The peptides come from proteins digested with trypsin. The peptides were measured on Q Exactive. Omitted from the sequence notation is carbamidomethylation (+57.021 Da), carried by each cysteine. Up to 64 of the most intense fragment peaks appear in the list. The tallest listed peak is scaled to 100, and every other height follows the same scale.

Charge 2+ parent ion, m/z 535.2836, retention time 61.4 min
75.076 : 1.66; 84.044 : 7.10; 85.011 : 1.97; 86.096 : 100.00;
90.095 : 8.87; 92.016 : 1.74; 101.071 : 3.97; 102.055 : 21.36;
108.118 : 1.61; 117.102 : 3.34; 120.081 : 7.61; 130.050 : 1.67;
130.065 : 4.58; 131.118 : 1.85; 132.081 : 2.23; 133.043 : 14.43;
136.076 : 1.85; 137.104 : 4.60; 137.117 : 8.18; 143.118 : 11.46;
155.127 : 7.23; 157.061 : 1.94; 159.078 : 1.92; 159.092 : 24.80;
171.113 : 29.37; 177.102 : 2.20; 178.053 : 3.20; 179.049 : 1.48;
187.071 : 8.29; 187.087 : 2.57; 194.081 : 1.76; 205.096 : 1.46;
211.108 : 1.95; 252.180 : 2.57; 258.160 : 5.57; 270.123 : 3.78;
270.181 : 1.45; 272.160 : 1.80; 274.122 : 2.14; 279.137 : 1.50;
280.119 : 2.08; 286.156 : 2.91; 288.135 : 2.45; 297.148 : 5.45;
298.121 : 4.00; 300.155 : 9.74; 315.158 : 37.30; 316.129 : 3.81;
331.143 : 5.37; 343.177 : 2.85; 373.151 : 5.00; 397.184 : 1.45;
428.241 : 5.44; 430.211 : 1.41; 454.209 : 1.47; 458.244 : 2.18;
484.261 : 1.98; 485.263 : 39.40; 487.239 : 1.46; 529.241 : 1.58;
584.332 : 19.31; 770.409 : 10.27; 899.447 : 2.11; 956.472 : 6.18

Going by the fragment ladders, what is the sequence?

Neutral precursor mass: 1068.553 Da, from m/z 535.2836 at charge 2+.

Reading the y ions from the C-terminus, with water plus a proton (19.018) as the start:
y1 155.127: +136.109 = K(+8.01)
y2 315.158: +160.031 = C(+57.02)
y3 428.241: +113.083 = L/I
y4 485.263: +57.022 = G
y5 584.332: +99.069 = V
y6 770.409: +186.077 = W
y7 899.447: +129.038 = E
y8 956.472: +57.025 = G
From the last y ion to the intact peptide (MH+): 113.09 = L/I

Take a proton (1.007) as the start and read the b series from the N-terminus:
b2 171.113: +170.106 = a gap that could be A + V, or G + L/I
b3 300.155: +129.042 = E

Matched to LGEWVGLCK(+8), 1068.552 Da calc. These steps cannot tell L from I.

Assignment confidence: secure
Labelled peaks:
| m/z | ion |
|---|---|
| 86.096 | immonium L/I |
| 485.263 | y4 |
| 315.158 | y2 |
| 171.113 | b2 |
| 159.092 | immonium W |
| 102.055 | immonium E |
| 584.332 | y5 |
| 133.043 | immonium C(cam) |
| 143.118 | a2 |
| 770.409 | y6 |
| 300.155 | b3 |
| 187.071 | int GE |
| 137.117 | y1-H2O |
| 155.127 | y1 |
| 84.044 | immonium E-H2O |
| 956.472 | y8 |
| 258.160 | int WV-CO |
| 297.148 | y2-H2O |
| 428.241 | y3 |
| 331.143 | int GLC |
| 373.151 | int GEW |
| 298.121 | int EW-H2O |
| 316.129 | int EW |
| 286.156 | int WV |
| 343.177 | int WVG |
| 288.135 | int EW-CO |
| 274.122 | int LC |
| 899.447 | y7 |
| 159.078 | int GE-CO |
| 272.160 | a3 |
| 270.181 | int VGL |
| 430.211 | int VGLC |